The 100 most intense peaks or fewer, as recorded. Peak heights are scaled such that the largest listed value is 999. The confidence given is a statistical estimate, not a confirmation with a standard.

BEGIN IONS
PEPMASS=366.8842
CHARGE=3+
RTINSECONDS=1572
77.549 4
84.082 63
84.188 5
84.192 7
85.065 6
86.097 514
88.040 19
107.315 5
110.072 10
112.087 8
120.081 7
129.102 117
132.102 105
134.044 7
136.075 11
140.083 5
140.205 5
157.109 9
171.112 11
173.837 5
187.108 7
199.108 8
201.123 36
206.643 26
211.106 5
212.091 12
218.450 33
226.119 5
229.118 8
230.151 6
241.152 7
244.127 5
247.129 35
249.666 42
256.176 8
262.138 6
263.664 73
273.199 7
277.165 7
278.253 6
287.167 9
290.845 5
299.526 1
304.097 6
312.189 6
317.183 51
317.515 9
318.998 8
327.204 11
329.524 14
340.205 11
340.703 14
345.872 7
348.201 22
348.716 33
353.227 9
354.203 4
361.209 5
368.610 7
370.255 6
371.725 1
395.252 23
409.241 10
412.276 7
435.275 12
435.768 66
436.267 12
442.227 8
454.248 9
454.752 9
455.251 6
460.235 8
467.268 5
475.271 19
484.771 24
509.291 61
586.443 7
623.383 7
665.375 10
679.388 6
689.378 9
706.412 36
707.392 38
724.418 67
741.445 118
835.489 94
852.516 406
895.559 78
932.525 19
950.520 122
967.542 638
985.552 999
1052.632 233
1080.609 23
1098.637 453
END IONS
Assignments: y1 +L = 132.102, y2 +D = 247.129, y5++ +PTK = 287.167, b2 +RV = 256.176, b3 +R = 412.276, b3++ = 206.643, b4++ +N = 263.664, b5++ +P = 312.189, b6 +T = 724.418, b7 +K = 852.516, b8 +D = 967.542, y2-H2O = 229.118, b2-NH3++ = 120.081, b3-NH3 = 395.252, b4-NH3 = 509.291, b6-H2O = 706.412, b6-NH3 = 707.392, b6-NH3++ = 354.203, b7-NH3 = 835.489, b8-NH3 = 950.520, b8-H2O++ = 475.271, precursor-NH3+++ = 361.209, precursor = 1098.637, int(PT-CO) = 171.112, int(PT) = 199.108, int(TK) = 230.151, int(KD) = 244.127, int(PTK) = 327.204, int(PTKD) = 442.227, immonium K-NH3 = 84.082, immonium L/I = 86.097, immonium D = 88.040, immonium R-NH3 = 112.087
What it could be:
#1 RVRNPTKDL: 0.99
Modifications: none | Chemical formula: C46H83N17O14 | Mass error: +0.2 ppm | Explained intensity: 56% | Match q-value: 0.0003 | Source protein: Integral membrane protein GPR137B (GPR137B, O60478) | Observed mass: 1097.631 Da

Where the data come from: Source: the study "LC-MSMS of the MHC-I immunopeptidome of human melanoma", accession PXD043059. Taxon: Homo sapiens. Conditions of this sample: extract: MHC class I immunoprecipitated peptides. The peptides were measured without protease digestion. The mass spectrometer used for acquisition was orbitrap.